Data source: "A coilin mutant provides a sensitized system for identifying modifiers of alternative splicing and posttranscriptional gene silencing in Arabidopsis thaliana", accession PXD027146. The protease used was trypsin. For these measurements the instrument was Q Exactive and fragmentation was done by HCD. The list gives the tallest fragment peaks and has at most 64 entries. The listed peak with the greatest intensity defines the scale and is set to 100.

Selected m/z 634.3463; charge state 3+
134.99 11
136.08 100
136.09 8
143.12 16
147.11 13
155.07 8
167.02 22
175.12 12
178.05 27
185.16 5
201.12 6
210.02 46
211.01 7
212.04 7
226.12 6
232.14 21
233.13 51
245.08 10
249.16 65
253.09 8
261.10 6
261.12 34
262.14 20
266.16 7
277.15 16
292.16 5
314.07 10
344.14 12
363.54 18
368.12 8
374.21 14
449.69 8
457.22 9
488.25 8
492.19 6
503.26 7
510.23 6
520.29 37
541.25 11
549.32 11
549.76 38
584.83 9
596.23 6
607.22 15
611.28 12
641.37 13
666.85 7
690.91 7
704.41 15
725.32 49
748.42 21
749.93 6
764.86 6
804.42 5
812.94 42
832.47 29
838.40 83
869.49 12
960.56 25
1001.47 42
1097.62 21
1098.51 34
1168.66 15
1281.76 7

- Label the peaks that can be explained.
    136.08 Y immonium
  175.12 y1
  249.16 a2
  277.15 b2
  344.14 internal EDV
  503.26 y4-NH3
  520.29 y4
  549.32 y9++
  584.83 y10++
  641.37 y11++
  690.91 y12++
  704.41 y6
  748.42 y13++
  804.42 b7
  812.94 y14++
  832.47 y7
  869.49 y15++
  960.56 y8
  1097.62 y9
  1168.66 y10
  1281.76 y11

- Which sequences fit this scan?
  YLEDVIAHKQAIPFTR
Estimated confidence: 0.99
Likely interfering peptide: GIPYLNTYDGR/2 at m/z 634.82, with y2 232.14, y4 510.23, y5 611.28, y6 725.32, y7 838.40, y8 1001.47